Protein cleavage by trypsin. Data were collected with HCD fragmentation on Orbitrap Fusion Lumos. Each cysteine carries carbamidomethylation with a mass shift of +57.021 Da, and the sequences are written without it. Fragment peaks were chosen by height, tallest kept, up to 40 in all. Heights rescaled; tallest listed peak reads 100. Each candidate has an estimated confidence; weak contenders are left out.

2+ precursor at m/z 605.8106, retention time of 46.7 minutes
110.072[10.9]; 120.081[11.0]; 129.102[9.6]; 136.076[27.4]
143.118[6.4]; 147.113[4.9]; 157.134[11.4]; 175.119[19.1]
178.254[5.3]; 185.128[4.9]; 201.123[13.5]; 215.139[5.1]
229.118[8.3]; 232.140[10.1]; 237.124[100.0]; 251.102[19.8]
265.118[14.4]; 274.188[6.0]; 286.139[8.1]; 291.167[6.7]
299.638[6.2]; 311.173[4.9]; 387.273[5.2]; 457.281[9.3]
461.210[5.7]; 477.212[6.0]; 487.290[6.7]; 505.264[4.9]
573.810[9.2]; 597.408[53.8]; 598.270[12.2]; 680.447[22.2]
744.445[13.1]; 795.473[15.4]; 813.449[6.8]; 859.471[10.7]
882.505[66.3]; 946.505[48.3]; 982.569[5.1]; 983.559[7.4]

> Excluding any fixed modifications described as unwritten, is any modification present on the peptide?
Yes. Reportable: oxidation on M5.

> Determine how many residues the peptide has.
10 amino acid residues.

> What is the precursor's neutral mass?
The calculation (m/z − 1.00728) × 2 returns 1209.607 Da.

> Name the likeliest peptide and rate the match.
TYSDM(ox)PLLVR (99%)

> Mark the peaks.
imm Y (136.076); y1 (175.119); a2 (237.124); internal YS (251.102); b2 (265.118); y2 (274.188); y3 (387.273); prec-64^2+ (573.810); y5 (597.408); y6-64 (680.447); y6 (744.445); y7-64 (795.473); y7 (859.471); y8-64 (882.505); y8 (946.505)

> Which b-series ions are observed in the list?
b2.

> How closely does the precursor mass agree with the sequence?
The m/z should be 605.8105 in theory, so the error is +0.2 ppm.

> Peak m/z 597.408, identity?
The signal at m/z 597.408 corresponds to y5, namely the last 5 residues (PLLVR), charge 1+.